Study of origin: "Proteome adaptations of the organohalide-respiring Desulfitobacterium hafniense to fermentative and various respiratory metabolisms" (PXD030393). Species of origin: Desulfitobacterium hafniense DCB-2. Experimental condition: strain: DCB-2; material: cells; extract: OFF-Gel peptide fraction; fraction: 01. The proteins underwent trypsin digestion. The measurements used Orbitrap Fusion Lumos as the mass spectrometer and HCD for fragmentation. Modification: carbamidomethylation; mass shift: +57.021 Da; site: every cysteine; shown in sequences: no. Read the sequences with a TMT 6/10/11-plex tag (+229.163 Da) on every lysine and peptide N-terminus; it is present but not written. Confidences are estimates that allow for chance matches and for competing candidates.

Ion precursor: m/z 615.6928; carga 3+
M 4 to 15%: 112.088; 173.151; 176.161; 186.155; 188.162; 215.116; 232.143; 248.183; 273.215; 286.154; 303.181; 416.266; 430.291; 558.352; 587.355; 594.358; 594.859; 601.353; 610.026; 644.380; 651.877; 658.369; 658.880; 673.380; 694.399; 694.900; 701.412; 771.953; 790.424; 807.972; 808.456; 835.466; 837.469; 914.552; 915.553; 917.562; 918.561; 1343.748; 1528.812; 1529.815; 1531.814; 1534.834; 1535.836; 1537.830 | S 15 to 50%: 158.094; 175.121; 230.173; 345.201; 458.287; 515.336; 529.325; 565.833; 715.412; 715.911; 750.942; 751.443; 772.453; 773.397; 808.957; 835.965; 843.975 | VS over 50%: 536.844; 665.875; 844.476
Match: DLAEDKAEVIAGR 99%
Mods: only the fixed ones
Monoisotopic mass: 1844.0409 Da
Matched intensity: 62%
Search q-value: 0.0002
Taxon: Desulfitobacterium hafniense
Order taken from the database: none
Assignments: 665.875 b8++, 536.844 y8++, 345.201 b1, 230.173 intact tag, 715.412 y7, 773.397 b5, 175.121 y1, 751.443 y12++ M+1, 515.336 y5, 458.287 b2, 750.942 y12++, 772.453 b10++ M+1, 529.325 b3, 158.094 y1-NH3, 565.833 b6++, 601.353 b7++, 658.369 b4, 694.900 y11++ M+1, 286.154 y3-NH3, 303.181 y3, 215.116 y2-NH3, 594.859 y9++ M+1, 771.953 b10++, 694.399 y11++, 416.266 y4, 594.358 y9++, 430.291 a2, 644.380 y6, 232.143 y2, 558.352 KAE internal, 658.880 y10++, 673.380 AEDK internal, 112.088 immonium R-NH3